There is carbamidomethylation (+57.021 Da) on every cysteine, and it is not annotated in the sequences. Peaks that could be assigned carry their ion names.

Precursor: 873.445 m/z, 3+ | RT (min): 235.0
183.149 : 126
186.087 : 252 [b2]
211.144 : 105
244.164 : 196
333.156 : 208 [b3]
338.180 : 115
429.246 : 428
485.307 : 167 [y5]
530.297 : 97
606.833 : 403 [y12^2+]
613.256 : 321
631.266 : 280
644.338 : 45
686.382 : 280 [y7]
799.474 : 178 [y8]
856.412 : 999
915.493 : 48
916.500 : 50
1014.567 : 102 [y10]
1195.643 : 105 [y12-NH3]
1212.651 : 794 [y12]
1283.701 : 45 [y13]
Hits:
1. GQFVINLMTEAMAPTNTLSNPAAVK: probable, 90%
Mods: none | Chemical formula: C114H188N30O36S2 | Monoisotopic mass: 2617.3244 Da | Matched intensity: 47% | Backbone bonds with an ion: 8 of 24 | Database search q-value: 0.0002 | Precursor neutral mass: 2617.313 Da

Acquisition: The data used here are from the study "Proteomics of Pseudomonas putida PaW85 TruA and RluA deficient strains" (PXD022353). Sampled organism(s): Pseudomonas putida KT2440. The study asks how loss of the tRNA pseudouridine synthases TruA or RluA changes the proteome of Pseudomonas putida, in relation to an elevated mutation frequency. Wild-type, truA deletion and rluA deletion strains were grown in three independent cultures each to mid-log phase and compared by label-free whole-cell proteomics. Sample details: strain: PaW85 (KT2440 isogenic); material: whole cells; genotype: rluA deletion; medium: M9 glucose + casamino acids; time: mid-log phase. Proteolysis was carried out with trypsin. The mass spectrometer used for acquisition was LTQ Orbitrap XL.